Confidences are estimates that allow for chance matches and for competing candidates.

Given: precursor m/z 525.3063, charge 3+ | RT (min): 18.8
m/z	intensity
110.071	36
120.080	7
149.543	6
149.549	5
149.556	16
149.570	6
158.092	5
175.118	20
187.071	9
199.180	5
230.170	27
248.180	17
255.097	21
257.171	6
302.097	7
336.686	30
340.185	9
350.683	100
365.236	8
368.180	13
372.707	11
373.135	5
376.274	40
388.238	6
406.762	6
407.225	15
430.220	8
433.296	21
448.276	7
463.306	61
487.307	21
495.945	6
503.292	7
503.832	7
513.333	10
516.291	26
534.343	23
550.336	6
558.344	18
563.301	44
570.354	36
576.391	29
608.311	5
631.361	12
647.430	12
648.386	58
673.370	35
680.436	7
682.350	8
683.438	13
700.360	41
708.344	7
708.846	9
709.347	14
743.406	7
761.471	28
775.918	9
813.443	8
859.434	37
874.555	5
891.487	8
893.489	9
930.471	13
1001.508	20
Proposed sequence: (tmt)-AFN(deam)HLINTGK(tmt) [near certain]
PTMs: a TMT 6/10/11-plex tag on the N-terminus, deamidation on N3 and a TMT 6/10/11-plex tag on K10
Formula: C66[13C]8H118N16[15N]2O19
Calculated monoisotopic mass: 1572.9030 Da
Mass error: -3.7 ppm
Intensity explained: 43%
Backbone bonds with an ion: 8 of 9
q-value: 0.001
From protein: Putative voltage-gated protein (CTHT_0063760, G0SEH4)
Organism: Chaetomium thermophilum
Annotation: 110.071 (Imm-H), 120.080 (Imm-F), 230.170 (tag ion), 350.683 (b4(2+)), 376.274 (y1), 407.225 (b5(2+)), 433.296 (y2), 448.276 (b2), 534.343 (y3), 563.301 (b3), 631.361 (y4-NH3), 648.386 (y4), 682.350 (b4-H2O), 700.360 (b4), 761.471 (y5), 813.443 (b5), 874.555 (y6)

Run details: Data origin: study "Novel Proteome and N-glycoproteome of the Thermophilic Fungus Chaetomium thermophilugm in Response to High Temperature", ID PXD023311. The sample is from Thermochaetoides thermophila. Sample details: strain: CGMCC 3.17990; material: mycelium; medium: CCM medium; time: 3 days growth; temperature: 30, 50 and 55 °C mixed in one TMT set; fraction: 11. Enzymatic digestion was performed using trypsin. Measured on Q Exactive Plus (HCD).